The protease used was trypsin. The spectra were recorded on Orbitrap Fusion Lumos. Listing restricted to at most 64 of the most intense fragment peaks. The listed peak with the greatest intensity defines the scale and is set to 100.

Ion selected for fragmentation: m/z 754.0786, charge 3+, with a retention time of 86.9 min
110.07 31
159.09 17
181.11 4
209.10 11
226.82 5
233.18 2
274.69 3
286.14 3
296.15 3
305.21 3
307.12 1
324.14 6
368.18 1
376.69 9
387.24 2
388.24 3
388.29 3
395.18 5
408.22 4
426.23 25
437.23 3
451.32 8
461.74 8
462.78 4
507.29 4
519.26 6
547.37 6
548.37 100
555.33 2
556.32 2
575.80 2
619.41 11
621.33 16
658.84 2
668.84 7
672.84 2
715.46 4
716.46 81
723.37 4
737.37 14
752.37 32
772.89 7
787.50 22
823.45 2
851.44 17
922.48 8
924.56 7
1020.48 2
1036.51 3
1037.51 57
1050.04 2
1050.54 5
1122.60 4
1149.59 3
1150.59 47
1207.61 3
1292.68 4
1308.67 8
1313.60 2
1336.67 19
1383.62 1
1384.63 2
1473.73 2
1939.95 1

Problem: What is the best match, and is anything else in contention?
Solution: (+304.21)-CVNMVADLWHAPAPK(+304.21)
Estimated probability: 0.99

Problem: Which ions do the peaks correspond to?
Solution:
110.07	immonium H
159.09	immonium W
181.11	internal-HA-CO
209.10	internal-HA
274.69	y2++
286.14	internal-VAD
296.15	internal-WH-CO
305.21	intact tag
324.14	internal-WH
395.18	internal-WHA
408.22	b1+
437.23	internal-LWH
451.32	y1+
462.78	y6++
507.29	b2+
548.37	y2+
619.41	y3+
621.33	b3+
716.46	y4+
737.37	b10++
752.37	b4+
772.89	b11++
787.50	y5+
823.45	a5+
851.44	b5+
922.48	b6+
924.56	y6+
1020.48	b7-NH3+
1037.51	b7+
1122.60	a8+
1150.59	b8+
1308.67	a9+
1336.67	b9+
1473.73	b10+

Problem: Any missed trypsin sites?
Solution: The peptide contains none.

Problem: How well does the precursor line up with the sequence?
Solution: Referenced to the computed m/z of 754.0791, the error is -0.6 ppm.